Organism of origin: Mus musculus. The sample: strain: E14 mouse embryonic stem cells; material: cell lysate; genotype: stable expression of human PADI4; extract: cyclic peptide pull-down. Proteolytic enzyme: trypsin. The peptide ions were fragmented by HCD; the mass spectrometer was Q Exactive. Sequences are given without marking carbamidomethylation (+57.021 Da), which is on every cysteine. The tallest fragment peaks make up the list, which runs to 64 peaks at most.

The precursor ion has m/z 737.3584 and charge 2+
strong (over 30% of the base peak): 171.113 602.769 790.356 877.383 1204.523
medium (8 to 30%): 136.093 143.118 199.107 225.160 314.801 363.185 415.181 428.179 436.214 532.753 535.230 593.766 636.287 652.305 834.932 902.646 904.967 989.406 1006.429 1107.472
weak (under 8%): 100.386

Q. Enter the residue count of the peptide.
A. 15 residues in total.

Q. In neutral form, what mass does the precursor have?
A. By the relation M = (m/z − 1.00728) × 2, M is 1472.702 Da.

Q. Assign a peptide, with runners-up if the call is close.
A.
#1 VAVPTESPGTGDSEK (99%)

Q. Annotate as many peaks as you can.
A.
143.118: a2
171.113: b2
199.107: PT internal
363.185: y3
415.181: PTES internal
428.179: PGTGD internal
535.230: y5
593.766: y12-H2O^2+
602.769: y12^2+
636.287: y6
652.305: y13^2+
790.356: y8
877.383: y9
989.406: y10-NH3
1006.429: y10
1107.472: y11
1204.523: y12

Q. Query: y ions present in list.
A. y3, y5, y6, y8, y9, y10, y11, y12 and y13.

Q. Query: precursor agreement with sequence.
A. The deviation from the calculated m/z of 737.3570 is +1.9 ppm.